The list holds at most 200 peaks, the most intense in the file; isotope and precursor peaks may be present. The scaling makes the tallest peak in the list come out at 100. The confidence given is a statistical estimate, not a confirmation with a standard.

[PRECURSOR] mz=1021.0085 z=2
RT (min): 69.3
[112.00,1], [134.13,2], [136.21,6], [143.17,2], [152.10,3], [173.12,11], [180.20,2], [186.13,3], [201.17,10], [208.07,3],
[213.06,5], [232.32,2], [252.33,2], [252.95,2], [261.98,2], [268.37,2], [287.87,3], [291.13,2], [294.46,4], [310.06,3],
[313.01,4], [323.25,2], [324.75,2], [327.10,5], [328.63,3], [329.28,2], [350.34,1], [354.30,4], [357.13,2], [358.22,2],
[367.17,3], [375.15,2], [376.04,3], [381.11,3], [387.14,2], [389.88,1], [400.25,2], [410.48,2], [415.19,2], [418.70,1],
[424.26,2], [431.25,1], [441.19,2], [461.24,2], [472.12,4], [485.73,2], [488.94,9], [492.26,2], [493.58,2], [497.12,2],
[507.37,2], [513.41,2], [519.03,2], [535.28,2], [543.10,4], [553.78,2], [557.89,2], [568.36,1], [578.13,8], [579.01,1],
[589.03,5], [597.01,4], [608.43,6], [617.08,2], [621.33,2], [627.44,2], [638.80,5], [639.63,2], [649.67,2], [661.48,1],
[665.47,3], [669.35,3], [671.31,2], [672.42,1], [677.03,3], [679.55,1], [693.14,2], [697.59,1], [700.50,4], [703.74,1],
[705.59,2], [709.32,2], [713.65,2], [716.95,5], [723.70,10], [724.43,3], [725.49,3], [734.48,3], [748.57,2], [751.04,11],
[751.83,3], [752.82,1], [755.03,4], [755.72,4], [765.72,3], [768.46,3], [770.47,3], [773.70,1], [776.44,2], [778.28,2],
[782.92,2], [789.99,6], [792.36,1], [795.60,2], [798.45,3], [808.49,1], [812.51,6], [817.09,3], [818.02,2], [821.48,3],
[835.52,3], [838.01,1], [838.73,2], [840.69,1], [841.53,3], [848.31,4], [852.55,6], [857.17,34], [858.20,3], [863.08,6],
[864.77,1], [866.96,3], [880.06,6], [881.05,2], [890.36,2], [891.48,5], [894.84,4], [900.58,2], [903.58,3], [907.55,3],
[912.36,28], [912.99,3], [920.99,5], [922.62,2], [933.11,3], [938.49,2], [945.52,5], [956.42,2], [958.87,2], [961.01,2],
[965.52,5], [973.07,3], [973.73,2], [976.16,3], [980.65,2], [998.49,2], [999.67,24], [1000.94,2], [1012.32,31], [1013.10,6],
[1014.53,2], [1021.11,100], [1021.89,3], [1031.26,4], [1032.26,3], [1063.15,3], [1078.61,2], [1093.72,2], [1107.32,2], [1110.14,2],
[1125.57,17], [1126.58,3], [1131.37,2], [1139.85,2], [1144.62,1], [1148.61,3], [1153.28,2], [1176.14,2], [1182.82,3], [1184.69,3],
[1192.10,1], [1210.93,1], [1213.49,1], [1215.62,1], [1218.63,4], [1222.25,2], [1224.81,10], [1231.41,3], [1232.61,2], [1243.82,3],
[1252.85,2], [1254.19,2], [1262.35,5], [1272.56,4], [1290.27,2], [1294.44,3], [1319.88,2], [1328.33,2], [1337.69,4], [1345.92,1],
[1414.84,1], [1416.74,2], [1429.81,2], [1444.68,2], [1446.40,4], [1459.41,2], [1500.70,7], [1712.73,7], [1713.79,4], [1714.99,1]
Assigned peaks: [(294.46, "y2"), (608.43, "y5"), (852.55, "y7"), (965.52, "y8"), (1125.57, "y9"), (1224.81, "y10"), (1337.69, "y11"), (669.35, "y11 2+"), (1500.70, "y12"), (751.04, "y12 2+"), (1712.73, "y14"), (857.17, "y14 2+"), (920.99, "y15 2+"), (201.17, "b2"), (329.28, "b3"), (835.52, "y7-NH3"), (1416.74, "b12-NH3"), (173.12, "a2"), (912.36, "y15-H2O 2+ or y15-NH3 2+"), (1012.32, "p-H2O 2+"), (136.21, "immonium Y"), (1126.58, "y9 13C"), (1713.79, "y14 13C")]
Candidate: SIQPDYLVC(cam)LEDGRTFK, 0.99
PTMs: carbamidomethylation on C9 | Share of listed intensity explained: 27% | Cleavages seen: 10 of 16 | Residues the ladder does not order: S1-I2, P4-D5, E11-D12, G13-T15, F16-K17

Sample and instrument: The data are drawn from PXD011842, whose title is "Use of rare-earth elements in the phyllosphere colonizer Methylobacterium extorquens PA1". The biological source of the sample is Methylorubrum extorquens PA1. Sample conditions: strain: PA1; material: bacterial cells. Digested with trypsin. Fragmentation: HCD; instrument: Orbitrap Fusion. Fragment m/z values are accurate only to about 0.5.